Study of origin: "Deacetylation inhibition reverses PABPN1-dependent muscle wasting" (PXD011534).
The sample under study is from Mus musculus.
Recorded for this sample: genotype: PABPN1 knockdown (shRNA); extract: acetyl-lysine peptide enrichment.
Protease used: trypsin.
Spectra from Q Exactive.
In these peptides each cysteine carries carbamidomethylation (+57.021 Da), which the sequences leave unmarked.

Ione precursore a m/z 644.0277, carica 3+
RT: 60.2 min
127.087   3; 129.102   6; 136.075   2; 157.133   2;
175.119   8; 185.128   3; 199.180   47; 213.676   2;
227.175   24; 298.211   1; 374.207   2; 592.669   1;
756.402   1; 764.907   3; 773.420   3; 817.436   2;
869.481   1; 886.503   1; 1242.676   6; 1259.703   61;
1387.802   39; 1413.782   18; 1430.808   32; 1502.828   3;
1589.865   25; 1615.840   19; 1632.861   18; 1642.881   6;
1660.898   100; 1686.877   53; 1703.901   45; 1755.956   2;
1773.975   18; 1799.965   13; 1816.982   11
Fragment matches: 136.075 is imm Y | 157.133 is internal-LA-CO | 175.119 is y1+ | 185.128 is internal-LA | 199.180 is a2+ | 227.175 is b2+ | 298.211 is b3+ | 374.207 is internal-PYI | 756.402 is y6-NH3+ | 764.907 is y12-NH3++ | 773.420 is y6+ | 869.481 is y7-NH3+ | 886.503 is y7+ | 1242.676 is y10-NH3+ | 1259.703 is y10+ | 1413.782 is y11-NH3+ | 1430.808 is y11+ | 1615.840 is y13-NH3+ | 1632.861 is y13+ | 1686.877 is y14-NH3+ | 1703.901 is y14+ | 1755.956 is b15+ | 1799.965 is y15-NH3+ | 1816.982 is y15+
ID: ILASDK[Carbamyl]PYILAEELRR
Match probability: 80%
Other contenders: anything else [20%]
Observed mass: 1929.061 Da